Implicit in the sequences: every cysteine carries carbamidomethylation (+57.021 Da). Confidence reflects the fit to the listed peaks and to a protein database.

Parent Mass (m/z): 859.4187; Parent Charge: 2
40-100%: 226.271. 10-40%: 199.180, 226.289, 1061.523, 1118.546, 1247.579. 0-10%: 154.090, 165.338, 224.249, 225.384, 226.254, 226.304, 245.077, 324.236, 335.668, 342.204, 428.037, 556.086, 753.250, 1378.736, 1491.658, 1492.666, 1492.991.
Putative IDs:
#1 LLDEEGPVELDEFGR, probability 90%
Molecular formula: C75H116N18O28
Intensity explained: 32%
From protein: GCF C-terminal domain-containing protein (CHLRE_06g269350v5, A0A2K3DN72)
Protein positions: 625-639
Organism: Chlamydomonas reinhardtii
Neutral mass: 1716.823 Da
Stretches of unproven order: P7-R15
Ions assigned:
a2: 199.180
b3: 342.204
y9: 1061.523
y10: 1118.546
y11: 1247.579
y13: 1491.658
y13 M+1: 1492.666

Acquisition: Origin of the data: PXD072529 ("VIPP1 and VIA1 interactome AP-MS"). Species listed for the study: Synechocystis sp. PCC 6803 and Chlamydomonas reinhardtii. Experimental condition: extract: co-immunoprecipitation eluate, in-gel trypsin digest. The protease here was trypsin. Fragmentation type: HCD.